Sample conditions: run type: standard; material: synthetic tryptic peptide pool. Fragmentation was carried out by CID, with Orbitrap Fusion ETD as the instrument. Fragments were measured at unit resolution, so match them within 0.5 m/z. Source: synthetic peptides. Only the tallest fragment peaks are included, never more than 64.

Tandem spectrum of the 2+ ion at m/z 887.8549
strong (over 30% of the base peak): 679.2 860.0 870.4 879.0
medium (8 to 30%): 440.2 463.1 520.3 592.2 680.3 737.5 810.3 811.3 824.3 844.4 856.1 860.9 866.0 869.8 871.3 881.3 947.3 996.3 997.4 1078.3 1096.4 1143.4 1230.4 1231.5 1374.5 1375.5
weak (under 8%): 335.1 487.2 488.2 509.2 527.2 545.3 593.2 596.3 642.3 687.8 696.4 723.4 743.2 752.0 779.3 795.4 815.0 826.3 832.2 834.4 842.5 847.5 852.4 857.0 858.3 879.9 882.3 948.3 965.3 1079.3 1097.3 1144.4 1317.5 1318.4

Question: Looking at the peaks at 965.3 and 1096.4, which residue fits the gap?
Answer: Gap: 131.1 | Match: methionine (M) | Residue mass: 131.0

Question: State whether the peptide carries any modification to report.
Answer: Modified: yes (carbamidomethylation on C15).

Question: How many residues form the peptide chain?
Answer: A total of 16 residues.

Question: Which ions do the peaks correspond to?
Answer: y2 at 335.1; b5-H2O at 440.2; y3 at 463.1; b6-H2O at 527.2; b6 at 545.3; y4 at 592.2; y4 13C at 593.2; y5 at 679.2; y5 13C at 680.3; y12++ at 687.8; y13++ at 737.5; b8 at 779.3; y6 at 810.3; y6 13C at 811.3; parent-H2O++ at 879.0; y7 at 881.3; y7 13C at 882.3; b10-H2O at 947.3; b10 at 965.3; y8 at 996.3; y8 13C at 997.4; b11-H2O at 1078.3; b11-H2O 13C at 1079.3; b11 at 1096.4; b11 13C at 1097.3; y9 at 1143.4; y9 13C at 1144.4; y10 at 1230.4; y10 13C at 1231.5; y11 at 1317.5; y11 13C at 1318.4; y12 at 1374.5; y12 13C at 1375.5

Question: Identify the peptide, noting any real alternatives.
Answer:
  EGDVGSSFDAMSEQC(cam)R (high)

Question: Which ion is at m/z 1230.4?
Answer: m/z 1230.4 corresponds to y10, i.e. the last 10 residues (SFDAMSEQCR), charge 1+.

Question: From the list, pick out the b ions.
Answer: b6, b8, b10 and b11.

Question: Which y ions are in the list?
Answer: y2, y3, y4, y5, y6, y7, y8, y9, y10, y11, y12 and y13.